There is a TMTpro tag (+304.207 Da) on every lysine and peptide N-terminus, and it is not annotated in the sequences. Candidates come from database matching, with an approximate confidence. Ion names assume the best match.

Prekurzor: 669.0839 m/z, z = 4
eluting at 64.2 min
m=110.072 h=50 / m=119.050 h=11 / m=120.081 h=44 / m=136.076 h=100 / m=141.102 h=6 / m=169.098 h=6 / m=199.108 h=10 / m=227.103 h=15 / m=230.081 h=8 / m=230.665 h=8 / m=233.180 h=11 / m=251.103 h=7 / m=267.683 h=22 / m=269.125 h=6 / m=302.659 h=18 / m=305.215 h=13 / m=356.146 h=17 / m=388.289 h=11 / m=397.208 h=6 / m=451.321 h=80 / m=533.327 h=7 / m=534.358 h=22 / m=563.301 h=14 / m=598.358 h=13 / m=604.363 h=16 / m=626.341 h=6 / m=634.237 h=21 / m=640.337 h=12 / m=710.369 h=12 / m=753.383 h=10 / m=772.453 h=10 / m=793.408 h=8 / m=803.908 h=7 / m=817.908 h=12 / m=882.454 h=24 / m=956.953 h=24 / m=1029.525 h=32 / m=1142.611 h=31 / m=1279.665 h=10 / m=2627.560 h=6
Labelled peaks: 451.321 y_1 +K; 598.358 y_2 +M[+15.9949]; 563.301 b_2 +EE; 710.369 b_3 +F; 882.454 b_5 +TA; 1029.525 b_6 +F; 1142.611 b_7 +L; 1279.665 b_8 +H; 640.337 b_8++; 753.383 b_10++ +PE; 817.908 b_11++ +E; 956.953 b_13++ +YD; 534.358 y_2-CH4SO; 793.408 b_4-H2O; 199.108 PE-CO internal; 227.103 PE internal; 356.146 PEE internal; 634.237 PEEYD internal; 110.072 H immonium; 120.081 F immonium; 136.076 Y immonium; 305.215 tag ion
Possible identities:
1. EEFTAFLHPEEYDYM[+15.9949]K | confident, 99%
PTMs: oxidation on M15
Chemical formula: C111[13C]14H179N21[15N]4O37S
Calculated mass: 2672.2966 Da
Precursor mass error: +3.7 ppm
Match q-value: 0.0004
Protein: Calumenin (Calu, O35887)
Position in protein: 174-189
Taxon: Mus musculus
Residues whose order the peaks leave open: E1-E2, T4-A5, P9-E10, Y12-D13

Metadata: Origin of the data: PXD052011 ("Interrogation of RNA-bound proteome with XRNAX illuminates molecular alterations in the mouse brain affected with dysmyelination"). Biological source: Mus musculus. Recorded for this sample: material: whole brain. Protein cleavage by trypsin. How were the spectra acquired? On Q Exactive HF-X, using HCD.